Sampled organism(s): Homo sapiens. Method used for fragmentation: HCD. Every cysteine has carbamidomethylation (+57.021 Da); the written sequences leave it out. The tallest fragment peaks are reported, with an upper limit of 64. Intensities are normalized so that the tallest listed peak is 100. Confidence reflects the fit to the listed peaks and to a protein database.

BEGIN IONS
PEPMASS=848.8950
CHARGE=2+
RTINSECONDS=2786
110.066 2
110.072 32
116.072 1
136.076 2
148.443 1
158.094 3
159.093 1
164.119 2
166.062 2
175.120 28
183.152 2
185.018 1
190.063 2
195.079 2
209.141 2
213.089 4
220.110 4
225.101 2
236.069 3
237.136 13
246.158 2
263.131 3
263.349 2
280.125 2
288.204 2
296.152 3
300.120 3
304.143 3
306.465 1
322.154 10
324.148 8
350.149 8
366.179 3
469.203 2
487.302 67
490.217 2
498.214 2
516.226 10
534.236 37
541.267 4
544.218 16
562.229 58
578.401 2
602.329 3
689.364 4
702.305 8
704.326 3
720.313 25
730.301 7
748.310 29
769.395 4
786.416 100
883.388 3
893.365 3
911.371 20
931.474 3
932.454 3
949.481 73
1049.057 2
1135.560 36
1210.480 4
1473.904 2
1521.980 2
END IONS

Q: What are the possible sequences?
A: [-17.0265]-QTPDHWYPSDLQAR
Match probability: 0.99

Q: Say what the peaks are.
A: 175.120 -> y1, 246.158 -> y2, 487.302 -> y4, 602.329 -> y5, 689.364 -> y6, 786.416 -> y7, 949.481 -> y8, 1135.560 -> y9, 213.089 -> b2, 562.229 -> b5, 748.310 -> b6, 911.371 -> b7, 1210.480 -> b10, 158.094 -> y1-NH3, 769.395 -> y7-NH3, 931.474 -> y8-H2O, 932.454 -> y8-NH3, 195.079 -> b2-H2O, 544.218 -> b5-H2O, 730.301 -> b6-H2O, 893.365 -> b7-H2O, 534.236 -> a5, 720.313 -> a6, 296.152 -> HW-CO internal, 300.120 -> PSD internal, 324.148 -> HW internal, 350.149 -> PDH internal, 541.267 -> PSDLQ internal, 110.072 -> immonium H, 136.076 -> immonium Y, 159.093 -> immonium W

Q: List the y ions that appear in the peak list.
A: y1, y2, y4, y5, y6, y7, y8 and y9.